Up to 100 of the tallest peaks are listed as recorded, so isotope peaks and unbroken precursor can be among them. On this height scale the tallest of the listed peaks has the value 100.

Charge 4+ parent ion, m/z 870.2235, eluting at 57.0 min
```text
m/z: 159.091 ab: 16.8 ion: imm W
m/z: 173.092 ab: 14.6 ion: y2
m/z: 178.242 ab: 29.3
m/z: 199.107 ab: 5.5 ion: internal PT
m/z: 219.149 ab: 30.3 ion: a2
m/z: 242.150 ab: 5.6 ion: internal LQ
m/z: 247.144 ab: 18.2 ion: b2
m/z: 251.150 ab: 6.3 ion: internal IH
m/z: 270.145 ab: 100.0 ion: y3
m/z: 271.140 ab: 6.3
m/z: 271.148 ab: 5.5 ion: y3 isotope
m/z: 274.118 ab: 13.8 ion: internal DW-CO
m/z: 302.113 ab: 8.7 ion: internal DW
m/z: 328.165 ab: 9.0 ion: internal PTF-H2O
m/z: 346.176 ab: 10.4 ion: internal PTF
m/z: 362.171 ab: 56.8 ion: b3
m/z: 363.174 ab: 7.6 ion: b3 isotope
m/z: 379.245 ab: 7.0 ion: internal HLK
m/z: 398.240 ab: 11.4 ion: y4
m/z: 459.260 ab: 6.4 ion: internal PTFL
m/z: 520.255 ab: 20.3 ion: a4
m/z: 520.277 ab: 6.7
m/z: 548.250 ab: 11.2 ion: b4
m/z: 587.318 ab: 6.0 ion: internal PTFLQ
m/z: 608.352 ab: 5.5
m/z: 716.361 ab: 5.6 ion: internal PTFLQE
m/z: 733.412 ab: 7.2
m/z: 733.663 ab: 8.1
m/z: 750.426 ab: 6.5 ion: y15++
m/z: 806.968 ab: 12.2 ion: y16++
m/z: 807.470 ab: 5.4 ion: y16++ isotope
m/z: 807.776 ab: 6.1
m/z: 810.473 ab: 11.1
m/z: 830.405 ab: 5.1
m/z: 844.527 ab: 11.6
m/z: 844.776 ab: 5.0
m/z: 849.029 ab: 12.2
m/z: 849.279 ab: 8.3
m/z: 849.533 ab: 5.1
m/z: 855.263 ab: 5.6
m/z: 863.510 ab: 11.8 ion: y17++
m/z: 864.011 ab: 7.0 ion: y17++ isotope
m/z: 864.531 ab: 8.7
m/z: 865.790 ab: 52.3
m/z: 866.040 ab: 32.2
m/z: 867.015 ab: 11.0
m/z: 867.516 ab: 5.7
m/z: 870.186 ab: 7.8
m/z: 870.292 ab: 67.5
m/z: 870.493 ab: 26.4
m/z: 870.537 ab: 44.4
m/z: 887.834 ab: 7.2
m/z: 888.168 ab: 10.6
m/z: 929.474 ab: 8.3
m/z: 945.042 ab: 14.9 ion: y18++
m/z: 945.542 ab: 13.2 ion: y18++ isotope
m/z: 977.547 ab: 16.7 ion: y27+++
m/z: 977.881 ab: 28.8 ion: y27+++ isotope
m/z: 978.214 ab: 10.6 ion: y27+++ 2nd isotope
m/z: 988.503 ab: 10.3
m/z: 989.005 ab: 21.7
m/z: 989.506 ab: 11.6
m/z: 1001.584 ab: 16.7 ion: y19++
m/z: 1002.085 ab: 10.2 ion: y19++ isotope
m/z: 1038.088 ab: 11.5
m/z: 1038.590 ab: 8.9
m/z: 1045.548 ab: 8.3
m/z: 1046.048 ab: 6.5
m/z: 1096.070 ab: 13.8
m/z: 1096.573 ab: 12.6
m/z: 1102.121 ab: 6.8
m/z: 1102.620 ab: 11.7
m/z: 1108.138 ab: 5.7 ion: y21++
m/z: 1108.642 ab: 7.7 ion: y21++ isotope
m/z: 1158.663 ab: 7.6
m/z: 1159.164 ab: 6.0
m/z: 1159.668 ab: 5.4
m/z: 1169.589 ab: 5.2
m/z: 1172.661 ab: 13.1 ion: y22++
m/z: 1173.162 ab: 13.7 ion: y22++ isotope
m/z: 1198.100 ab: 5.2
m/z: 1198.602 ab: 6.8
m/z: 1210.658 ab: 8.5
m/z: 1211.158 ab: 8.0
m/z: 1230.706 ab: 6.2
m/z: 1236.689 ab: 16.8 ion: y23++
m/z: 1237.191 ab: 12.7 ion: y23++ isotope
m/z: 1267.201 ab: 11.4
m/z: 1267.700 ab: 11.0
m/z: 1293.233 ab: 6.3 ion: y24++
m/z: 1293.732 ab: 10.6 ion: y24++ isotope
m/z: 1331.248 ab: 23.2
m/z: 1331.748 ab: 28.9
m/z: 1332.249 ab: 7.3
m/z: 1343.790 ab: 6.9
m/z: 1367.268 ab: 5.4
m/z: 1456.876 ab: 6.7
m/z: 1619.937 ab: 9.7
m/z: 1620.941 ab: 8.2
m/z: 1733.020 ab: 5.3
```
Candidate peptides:
#1 FVDWPTFLQENVLYILAARPNSAAIHLKPPG (99%)
Chemical formula: C165H249N41O42 | Error: +1.2 ppm | Explained intensity: 46% | From protein: PHD finger protein 24 (PHF24, Q9UPV7) | Species: Homo sapiens | Measured neutral mass: 3476.865 Da | Order taken from the database: F1-V2, P5-F7, N11-V12, A17-L27, P30-G31

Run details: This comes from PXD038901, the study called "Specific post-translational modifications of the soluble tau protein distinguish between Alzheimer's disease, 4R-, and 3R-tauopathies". Derived from Homo sapiens. Sarkosyl fractionation of cortex; soluble tau immunoprecipitated (HJ8.7), insoluble pellet urea-solubilised; trypsin digestion; nanoLC C18, Orbitrap Fusion Lumos, DDA HCD for PTMs and SureQuant PRM with AQUA peptides for isoforms. Proteolysis was carried out with trypsin. Peptides were fragmented with HCD and the spectra were recorded on Orbitrap Fusion Lumos.